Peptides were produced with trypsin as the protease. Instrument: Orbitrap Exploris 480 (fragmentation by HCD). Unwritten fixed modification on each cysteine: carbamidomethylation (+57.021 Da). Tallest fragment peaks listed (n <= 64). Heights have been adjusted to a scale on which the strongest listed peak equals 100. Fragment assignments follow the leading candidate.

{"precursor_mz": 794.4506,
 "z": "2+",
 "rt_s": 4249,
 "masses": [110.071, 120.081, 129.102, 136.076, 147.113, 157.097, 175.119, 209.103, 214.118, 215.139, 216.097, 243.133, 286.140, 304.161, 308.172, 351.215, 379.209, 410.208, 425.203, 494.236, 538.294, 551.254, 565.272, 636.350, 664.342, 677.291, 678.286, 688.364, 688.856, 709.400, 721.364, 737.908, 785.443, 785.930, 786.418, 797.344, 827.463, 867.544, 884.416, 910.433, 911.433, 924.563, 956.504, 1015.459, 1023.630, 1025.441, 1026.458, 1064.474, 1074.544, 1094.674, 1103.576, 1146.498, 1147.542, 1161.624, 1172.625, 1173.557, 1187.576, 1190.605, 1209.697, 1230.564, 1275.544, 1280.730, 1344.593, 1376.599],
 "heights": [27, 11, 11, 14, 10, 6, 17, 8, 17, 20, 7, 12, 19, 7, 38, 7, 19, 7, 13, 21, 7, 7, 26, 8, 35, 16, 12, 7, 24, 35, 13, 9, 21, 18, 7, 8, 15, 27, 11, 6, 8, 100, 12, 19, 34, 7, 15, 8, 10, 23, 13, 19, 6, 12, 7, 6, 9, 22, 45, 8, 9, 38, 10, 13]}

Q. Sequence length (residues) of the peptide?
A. Its length is 16 residues.

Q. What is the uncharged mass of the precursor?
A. Using (m/z − 1.00728) × 2, the mass is 1586.887 Da.

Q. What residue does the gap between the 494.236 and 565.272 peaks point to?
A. The spacing comes out at 71.036. That corresponds to alanine (A), residue mass 71.037.

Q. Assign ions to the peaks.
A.
ion	m/z
immonium H	110.071
internal-VG-28	129.102
internal-VG	157.097
y_1	175.119
internal-HA	209.103
internal-DAV	286.140
b_3	308.172
a_4	351.215
b_4	379.209
b_5	494.236
b_6	565.272
a_7	636.350
b_7	664.342
y_14^2	709.400
b_8	721.364
y_15^2	737.908
p-18^2	785.443
y_8	867.544
y_9	924.563
y_10	1023.630
y_11	1094.674
y_12	1209.697
y_13	1280.730

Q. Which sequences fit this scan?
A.
1. LGHADAVGPILQGIAR (prob. 0.99)

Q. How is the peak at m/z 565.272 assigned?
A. Assignment for m/z 565.272: b_6, i.e. the first 6 residues (LGHADA), charge 1+.